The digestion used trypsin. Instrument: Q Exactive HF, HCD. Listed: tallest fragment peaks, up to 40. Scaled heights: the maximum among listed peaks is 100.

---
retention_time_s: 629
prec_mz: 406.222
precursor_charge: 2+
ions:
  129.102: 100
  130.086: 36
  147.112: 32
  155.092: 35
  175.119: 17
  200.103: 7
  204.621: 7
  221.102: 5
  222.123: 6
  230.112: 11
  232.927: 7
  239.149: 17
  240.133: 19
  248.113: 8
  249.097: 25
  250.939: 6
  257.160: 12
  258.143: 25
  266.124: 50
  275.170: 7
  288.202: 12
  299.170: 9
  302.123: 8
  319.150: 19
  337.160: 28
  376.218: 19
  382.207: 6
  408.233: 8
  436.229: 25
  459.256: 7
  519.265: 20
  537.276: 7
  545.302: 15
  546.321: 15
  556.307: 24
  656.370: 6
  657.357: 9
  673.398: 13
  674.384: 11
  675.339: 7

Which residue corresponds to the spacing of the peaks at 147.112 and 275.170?
Peak-to-peak difference 128.058; matches glutamine (Q), residue mass 128.059.

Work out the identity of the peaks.
129.102: y1-H2O, 130.086: y1-NH3, 147.112: y1, 200.103: internal QA, 230.112: internal TQ, 248.113: b2-H2O, 249.097: b2-NH3, 257.160: y2-H2O, 258.143: y2-NH3, 266.124: b2, 275.170: y2, 299.170: internal QAV, 319.150: b3-H2O, 337.160: b3, 376.218: y3, 408.233: a4, 436.229: b4, 519.265: b5-H2O, 537.276: b5, 546.321: y5, 656.370: y6-H2O, 657.357: y6-NH3, 674.384: y6

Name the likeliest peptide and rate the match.
HQAVTQK
Confidence: 99%
Other contenders: nothing close